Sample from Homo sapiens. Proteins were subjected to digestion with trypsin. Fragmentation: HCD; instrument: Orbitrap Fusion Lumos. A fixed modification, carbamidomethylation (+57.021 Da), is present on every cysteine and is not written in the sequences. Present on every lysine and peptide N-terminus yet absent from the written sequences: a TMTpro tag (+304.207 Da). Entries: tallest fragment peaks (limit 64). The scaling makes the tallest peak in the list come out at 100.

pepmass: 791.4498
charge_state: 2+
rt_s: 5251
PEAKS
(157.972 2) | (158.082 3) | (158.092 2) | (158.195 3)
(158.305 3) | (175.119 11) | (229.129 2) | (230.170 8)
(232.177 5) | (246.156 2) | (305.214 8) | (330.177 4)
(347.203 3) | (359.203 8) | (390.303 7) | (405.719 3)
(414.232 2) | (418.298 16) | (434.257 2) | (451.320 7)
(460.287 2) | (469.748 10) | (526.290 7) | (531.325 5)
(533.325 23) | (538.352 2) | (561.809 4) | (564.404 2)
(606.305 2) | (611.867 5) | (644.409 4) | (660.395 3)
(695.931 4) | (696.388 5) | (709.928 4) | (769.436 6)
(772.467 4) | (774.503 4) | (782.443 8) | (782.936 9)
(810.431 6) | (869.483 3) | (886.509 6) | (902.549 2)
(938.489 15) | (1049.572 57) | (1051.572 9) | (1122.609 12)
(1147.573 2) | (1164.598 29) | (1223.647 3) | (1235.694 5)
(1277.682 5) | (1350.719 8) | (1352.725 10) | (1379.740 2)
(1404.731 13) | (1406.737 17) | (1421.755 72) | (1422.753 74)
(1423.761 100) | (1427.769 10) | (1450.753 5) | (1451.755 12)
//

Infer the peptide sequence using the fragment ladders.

The neutral mass is 1580.885 Da for the 2+ precursor at m/z 791.4498.

Start at 19.018 (water plus a proton) and follow the y series from the C-terminus:
y1 175.119: +156.101 = R
y2 246.156: +71.037 = A
y3 347.203: +101.047 = T
y4 460.287: +113.084 = L/I
y5 531.325: +71.038 = A
y6 644.409: +113.084 = L/I
y7 772.467: +128.058 = Q
y8 886.509: +114.042 = N
y9 1049.572: +163.063 = Y
y10 1164.598: +115.026 = D
The whole peptide (MH+) lies 417.29 above the last y ion, matching L/I with the terminal +304.21

b ladder, starting at 1.007 for a proton, read from the N-terminus:
b1 418.298: +417.291 = L/I with the terminal +304.21
b2 533.325: +115.027 = D
b3 696.388: +163.063 = Y
b4 810.431: +114.043 = N
b5 938.489: +128.058 = Q
b6 1051.572: +113.083 = L/I
b7 1122.609: +71.037 = A
b8 1235.694: +113.085 = L/I
MH+ minus water minus the last b ion: 328.19 = a stretch that the mass alone does not identify

The spectrum is assigned to IDYNQLALTAR, calculated mass 1580.885 Da. These steps cannot tell L from I.

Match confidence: confident
Identified fragments:
y9: 1049.572
y10: 1164.598
b2: 533.325
b1: 418.298
b5: 938.489
b7: 1122.609
y1: 175.119
prec-NH3++: 782.936
b6: 1051.572
prec-H2O++: 782.443
whole tag: 305.214
a1: 390.303
y8: 886.509
b4: 810.431
b3: 696.388
y5: 531.325
b8: 1235.694
y6: 644.409
y7: 772.467
y3-NH3: 330.177
y3: 347.203
y8-NH3: 869.483
y2: 246.156
y4: 460.287
y10-NH3: 1147.573
y1-NH3: 158.092
y2-NH3: 229.129